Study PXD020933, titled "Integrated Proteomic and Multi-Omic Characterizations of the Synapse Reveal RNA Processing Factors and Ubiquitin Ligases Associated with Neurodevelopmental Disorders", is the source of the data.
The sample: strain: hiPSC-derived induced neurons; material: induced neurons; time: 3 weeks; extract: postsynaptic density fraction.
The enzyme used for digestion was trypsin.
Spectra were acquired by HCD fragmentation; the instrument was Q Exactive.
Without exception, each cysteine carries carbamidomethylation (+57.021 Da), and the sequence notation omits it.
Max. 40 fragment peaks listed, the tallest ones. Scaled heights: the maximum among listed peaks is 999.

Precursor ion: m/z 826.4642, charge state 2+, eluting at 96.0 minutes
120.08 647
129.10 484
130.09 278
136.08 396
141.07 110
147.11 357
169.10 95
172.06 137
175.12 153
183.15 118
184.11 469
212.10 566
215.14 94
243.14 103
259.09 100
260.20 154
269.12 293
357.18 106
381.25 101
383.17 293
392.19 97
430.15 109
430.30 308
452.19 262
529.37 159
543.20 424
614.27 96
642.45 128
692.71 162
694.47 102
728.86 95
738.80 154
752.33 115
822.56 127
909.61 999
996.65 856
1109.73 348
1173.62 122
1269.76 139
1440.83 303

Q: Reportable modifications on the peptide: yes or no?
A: Yes, it bears an acetaldehyde adduct on the N-terminus.

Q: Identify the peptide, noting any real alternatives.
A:
- [+26.0157]-NAGNCLSPAVIVGLLK (0.90)

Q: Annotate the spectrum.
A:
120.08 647 none
129.10 484 y1-H2O
130.09 278 y1-NH3
136.08 396 none
141.07 110 b1
147.11 357 y1
169.10 95 int(PA)
172.06 137 none
175.12 153 none
183.15 118 none
184.11 469 a2
212.10 566 b2
215.14 94 none
243.14 103 none
259.09 100 none
260.20 154 y2
269.12 293 b3
357.18 106 none
381.25 101 int(PAVI)
383.17 293 b4
392.19 97 none
430.15 109 none
430.30 308 y4
452.19 262 none
529.37 159 y5
543.20 424 b5
614.27 96 none
642.45 128 y6
692.71 162 none
694.47 102 none
728.86 95 none
738.80 154 none
752.33 115 none
822.56 127 none
909.61 999 y9
996.65 856 y10
1109.73 348 y11
1173.62 122 none
1269.76 139 y12
1440.83 303 y14

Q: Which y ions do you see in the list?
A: y1, y2, y4, y5, y6, y9, y10, y11, y12 and y14.